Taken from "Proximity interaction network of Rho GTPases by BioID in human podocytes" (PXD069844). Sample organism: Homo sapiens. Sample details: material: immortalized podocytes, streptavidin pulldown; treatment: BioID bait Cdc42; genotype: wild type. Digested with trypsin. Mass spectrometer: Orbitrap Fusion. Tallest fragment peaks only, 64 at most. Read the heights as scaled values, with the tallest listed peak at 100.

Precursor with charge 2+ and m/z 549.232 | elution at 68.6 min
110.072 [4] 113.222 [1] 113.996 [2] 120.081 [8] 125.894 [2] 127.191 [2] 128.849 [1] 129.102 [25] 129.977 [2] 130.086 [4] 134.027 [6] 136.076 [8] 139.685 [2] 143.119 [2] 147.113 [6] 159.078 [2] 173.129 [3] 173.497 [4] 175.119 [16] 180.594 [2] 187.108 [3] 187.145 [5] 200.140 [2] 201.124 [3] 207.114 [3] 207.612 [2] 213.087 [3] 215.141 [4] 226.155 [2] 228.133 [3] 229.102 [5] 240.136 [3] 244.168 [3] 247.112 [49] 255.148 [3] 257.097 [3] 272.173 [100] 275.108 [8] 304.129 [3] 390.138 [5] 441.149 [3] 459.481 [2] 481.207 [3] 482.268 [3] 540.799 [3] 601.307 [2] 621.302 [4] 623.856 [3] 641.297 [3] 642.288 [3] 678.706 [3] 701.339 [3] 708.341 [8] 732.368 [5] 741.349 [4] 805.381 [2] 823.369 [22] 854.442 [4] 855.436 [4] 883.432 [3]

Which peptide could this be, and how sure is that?
C[Carboxymethyl]LDSAYDPR
P(correct): 99%

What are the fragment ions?
a1 134.027 | immonium Y 136.076 | int. SA 159.078 | y1 175.119 | int. DP 213.087 | a2 247.112 | y2-NH3 255.148 | b2-H2O 257.097 | y2 272.173 | b2 275.108 | b3 390.138 | y5 621.302 | y6 708.341 | y7 823.369

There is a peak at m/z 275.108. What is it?
The peak at m/z 275.108 is b2: the first 2 residues (CL), charge 1+.

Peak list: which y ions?
y1, y2, y5, y6 and y7.

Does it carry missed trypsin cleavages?
None.